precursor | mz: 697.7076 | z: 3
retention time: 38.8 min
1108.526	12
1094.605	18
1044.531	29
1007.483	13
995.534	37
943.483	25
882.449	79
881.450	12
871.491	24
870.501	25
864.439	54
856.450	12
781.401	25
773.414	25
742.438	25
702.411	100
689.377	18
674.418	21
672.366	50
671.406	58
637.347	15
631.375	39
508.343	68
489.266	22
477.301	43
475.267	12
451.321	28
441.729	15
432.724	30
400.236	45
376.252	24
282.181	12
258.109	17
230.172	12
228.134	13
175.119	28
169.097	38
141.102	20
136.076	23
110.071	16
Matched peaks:
175.119	y1 +R
672.366	y6
773.414	y7 +T
1007.483	y9 +SM(+15.99)
1108.526	y10 +T
376.252	b1 +(+304.21)-A
477.301	b2 +T
631.375	b4 +PG
702.411	b5 +A
870.501	b7 +PA
856.450	y8-CH4SO
943.483	y9-CH4SO
1044.531	y10-CH4SO
674.418	a5
282.181	int. PAL
Top hit: (+304.21)-ATPGAPALTSM(+15.99)TPTAVER
ID confidence: 0.99
Modified residues: a TMTpro tag on the N-terminus and oxidation on M11
Calculated mass: 2090.1002 Da
Error: +0.3 ppm
Explained intensity: 39%
Backbone bonds with an ion: 10 of 17
Taxon: Homo sapiens
Order not fixed by the main ion series: P3-G4, P6-A7, S10-M11, P13-E17

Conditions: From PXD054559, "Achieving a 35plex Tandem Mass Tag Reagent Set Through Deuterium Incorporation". Organism: Homo sapiens. Experimental condition: material: cells. The protein sample was treated with trypsin for digestion. Fragmentation | HCD.